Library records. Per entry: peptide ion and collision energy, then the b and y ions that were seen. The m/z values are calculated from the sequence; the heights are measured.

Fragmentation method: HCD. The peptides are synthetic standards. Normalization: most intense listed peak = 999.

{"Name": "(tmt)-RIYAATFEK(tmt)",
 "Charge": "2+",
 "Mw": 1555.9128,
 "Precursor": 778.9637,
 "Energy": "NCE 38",
 "mz": [376.276,386.271,499.355,505.318,591.329,652.387,662.419,733.456,753.434,804.493,824.472,895.509,905.541,1052.609,1058.572,1171.656,1181.652],
 "abundance": [999,779,70,280,50,300,90,100,290,110,280,230,60,80,280,350,410],
 "label": ["y1","b1","b2","y2","b8²⁺","y3","b3","b4","y4","b5","y5","y6","b6","b7","y7","y8","b8"]}

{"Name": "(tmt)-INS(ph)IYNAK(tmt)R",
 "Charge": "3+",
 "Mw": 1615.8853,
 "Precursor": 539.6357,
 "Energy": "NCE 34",
 "mz": [175.119,266.692,302.211,343.254,359.232,440.764,457.297,497.306,721.894],
 "abundance": [430,30,180,210,250,410,120,999,60],
 "label": ["y1","y2²⁺","y3²⁺","b1","y4²⁺","y5²⁺","b2","y6²⁺","b8²⁺"]}

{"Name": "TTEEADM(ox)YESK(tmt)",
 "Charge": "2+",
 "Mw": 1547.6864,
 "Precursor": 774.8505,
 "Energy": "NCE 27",
 "mz": [203.103,332.145,376.276,451.728,461.188,463.308,509.242,532.225,544.760,592.350,609.281,647.252,673.803,724.327,755.414,794.287,902.449,957.351,1017.476,1086.393,1088.513,1173.425,1217.556,1346.598],
 "abundance": [180,150,390,60,280,939,60,170,90,999,120,210,350,50,929,130,390,70,669,50,460,30,140,50],
 "label": ["b2","b3","y1","y5²⁺","b4","y2","y6²⁺","b5","y7²⁺","y3","y8²⁺","b6","y9²⁺","y10²⁺","y4","b7","y5","b8","y6","b9","y7","b10","y8","y9"]}

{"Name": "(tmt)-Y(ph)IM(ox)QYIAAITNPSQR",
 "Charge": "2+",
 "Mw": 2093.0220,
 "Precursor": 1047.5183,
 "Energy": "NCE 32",
 "mz": [175.119,303.178,390.210,473.200,487.262,586.284,601.305,702.353,733.319,815.437,861.378,886.474,957.511,1024.441,1070.595,1137.525,1208.562,1233.659,1279.599,1361.717,1392.684,1508.753,1607.774,1621.837],
 "abundance": [450,90,40,789,999,480,400,729,210,360,180,500,989,320,500,350,230,350,190,300,140,100,100,80],
 "label": ["y1","y2","y3","b1","y4","b2","y5","y6","b3","y7","b4","y8","y9","b5","y10","b6","b7","y11","b8","y12","b9","y13","b11","y14"]}

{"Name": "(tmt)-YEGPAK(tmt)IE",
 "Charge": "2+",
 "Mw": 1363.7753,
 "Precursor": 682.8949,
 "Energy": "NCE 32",
 "mz": [393.234,522.276,552.826,579.298,609.368,676.350,689.440,747.387,786.492,843.514,972.556],
 "abundance": [480,719,849,270,999,20,40,80,220,609,310],
 "label": ["b1","b2","b6²⁺","b3","b7²⁺","b4","y4","b5","y5","y6","y7"]}

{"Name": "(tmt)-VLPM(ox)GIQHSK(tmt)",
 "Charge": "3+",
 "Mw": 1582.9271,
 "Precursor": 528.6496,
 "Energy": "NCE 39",
 "mz": [300.687,329.239,364.716,376.276,442.323,449.769,463.308,561.321,571.813,600.367,628.355,686.411,728.425,743.432,856.516,898.531,984.575],
 "abundance": [310,220,20,290,829,40,999,10,60,549,20,90,150,240,70,20,30],
 "label": ["y3²⁺","b1","y4²⁺","y1","b2","y6²⁺","y2","b8²⁺","y8²⁺","y3","y9²⁺","b4","y4","b5","b6","y6","b7"]}

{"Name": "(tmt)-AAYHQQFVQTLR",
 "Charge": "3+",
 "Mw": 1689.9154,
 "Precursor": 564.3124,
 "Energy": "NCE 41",
 "mz": [175.119,288.203,301.207,336.687,372.244,389.251,400.716,464.746,517.309,535.308,538.280,578.815,616.378,672.367,763.446,800.425,891.505,1019.563],
 "abundance": [669,80,150,100,569,80,260,130,160,999,60,20,200,260,260,20,200,90],
 "label": ["y1","y2","b1","b4²⁺","b2","y3","b5²⁺","b6²⁺","y4","b3","b7²⁺","y9²⁺","y5","b4","y6","b5","y7","y8"]}

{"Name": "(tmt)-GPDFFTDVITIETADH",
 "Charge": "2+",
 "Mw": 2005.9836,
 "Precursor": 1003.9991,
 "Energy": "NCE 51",
 "mz": [156.077,271.104,287.192,342.141,384.244,443.188,499.271,646.340,793.408,894.456,1009.483,1108.551],
 "abundance": [799,180,190,40,20,20,999,470,110,40,420,20],
 "label": ["y1","y2","b1","y3","b2","y4","b3","b4","b5","b6","b7","b8"]}

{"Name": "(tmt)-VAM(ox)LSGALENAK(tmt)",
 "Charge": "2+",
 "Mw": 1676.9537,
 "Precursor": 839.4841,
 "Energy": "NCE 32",
 "mz": [329.239,376.276,400.276,447.313,547.311,561.356,660.395,690.398,747.427,803.482,874.520,875.486,931.541,988.570,1018.573,1117.612,1131.657,1231.655,1278.693,1302.693,1349.730],
 "abundance": [999,553,617,319,276,510,191,298,128,298,128,170,425,85,510,85,234,42,42,42,128],
 "label": ["b1","y1","b2","y2","b3","y3","b4","y4","b5","y5","y6","b7","y7","b8","y8","b9","y9","b10","y10","b11","y11"]}